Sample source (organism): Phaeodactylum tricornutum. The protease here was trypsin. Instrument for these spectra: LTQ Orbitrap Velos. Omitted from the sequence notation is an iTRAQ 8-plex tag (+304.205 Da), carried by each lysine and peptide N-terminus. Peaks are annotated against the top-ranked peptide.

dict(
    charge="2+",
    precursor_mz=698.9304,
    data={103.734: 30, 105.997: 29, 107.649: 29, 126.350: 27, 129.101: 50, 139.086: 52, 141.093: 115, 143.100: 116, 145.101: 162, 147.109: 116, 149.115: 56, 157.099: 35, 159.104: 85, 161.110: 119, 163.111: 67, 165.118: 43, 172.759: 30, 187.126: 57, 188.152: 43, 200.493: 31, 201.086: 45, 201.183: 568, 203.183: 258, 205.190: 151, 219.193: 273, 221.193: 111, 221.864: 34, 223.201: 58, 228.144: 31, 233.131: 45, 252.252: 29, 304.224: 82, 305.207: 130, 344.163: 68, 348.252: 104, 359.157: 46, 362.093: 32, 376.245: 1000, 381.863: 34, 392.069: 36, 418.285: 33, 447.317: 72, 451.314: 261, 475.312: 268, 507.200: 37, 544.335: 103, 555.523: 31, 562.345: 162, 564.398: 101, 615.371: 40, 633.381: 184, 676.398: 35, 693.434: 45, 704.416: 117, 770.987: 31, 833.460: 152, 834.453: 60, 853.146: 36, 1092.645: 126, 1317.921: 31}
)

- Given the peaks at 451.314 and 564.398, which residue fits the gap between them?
  With a residue mass of 113.084, leucine or isoleucine (L/I) matches the gap of 113.084.

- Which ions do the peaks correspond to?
  internal AE 201.086
tag ion 305.207
a1 348.252
b1 376.245
a2 447.317
y1 451.314
b2 475.312
b3-H2O 544.335
b3 562.345
y2 564.398
b4-H2O 615.371
b4 633.381
y3 693.434
b5 704.416
b6 833.460

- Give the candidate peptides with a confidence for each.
  AVSAAELK
Confidence: almost certain, 99%

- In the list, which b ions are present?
  b1, b2, b3, b4, b5 and b6.

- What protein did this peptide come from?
  Glyceraldehyde-3-phosphate dehydrogenase (GapC2, Q9M7R3), residues 252 to 259.

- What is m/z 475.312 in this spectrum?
  The peak at m/z 475.312 comes from b2, that is, the first 2 residues (AV), charge 1+.